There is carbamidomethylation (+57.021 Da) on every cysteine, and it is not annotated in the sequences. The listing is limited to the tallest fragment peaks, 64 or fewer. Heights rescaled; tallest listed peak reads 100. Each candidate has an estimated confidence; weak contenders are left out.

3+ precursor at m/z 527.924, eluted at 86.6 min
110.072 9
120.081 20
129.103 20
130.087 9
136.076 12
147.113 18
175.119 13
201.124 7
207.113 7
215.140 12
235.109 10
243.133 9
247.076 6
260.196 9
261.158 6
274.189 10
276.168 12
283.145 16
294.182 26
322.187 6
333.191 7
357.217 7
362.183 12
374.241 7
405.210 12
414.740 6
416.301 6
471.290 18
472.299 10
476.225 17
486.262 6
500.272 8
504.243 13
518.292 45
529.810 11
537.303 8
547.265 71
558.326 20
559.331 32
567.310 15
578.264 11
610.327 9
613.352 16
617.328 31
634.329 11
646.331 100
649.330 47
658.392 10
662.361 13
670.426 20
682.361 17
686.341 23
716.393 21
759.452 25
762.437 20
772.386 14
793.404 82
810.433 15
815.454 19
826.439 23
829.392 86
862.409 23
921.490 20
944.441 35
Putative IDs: {"KLDFENDAMIETR": 0.90}
Modified residues: none
Formula: C67H108N18O24S
Matched intensity: 15%
Precursor neutral mass: 1580.750 Da
Stretches of unproven order: K1-D3, F4-D7
Annotated peaks: 120.08 is imm. F, 175.12 is y1, 276.17 is y2, 357.22 is b3, 405.21 is y3, 486.26 is b4-H2O, 518.29 is y4, 649.33 is y5, 862.41 is b7

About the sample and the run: The study covers Homo sapiens and Toxoplasma gondii RH. Conditions of this sample: strain: RH AP2XII-1 mAID / AP2XI-2 mAID; material: infected human foreskin fibroblast cells; genotype: AP2XII-1 and AP2XI-2 conditional double knockdown (auxin-inducible degron); treatment: indole-3-acetic acid (AP2 depletion); time: 48 h; medium: DMEM with 10% fetal bovine serum. The proteins were cleaved with trypsin. Instrument = Q Exactive HF.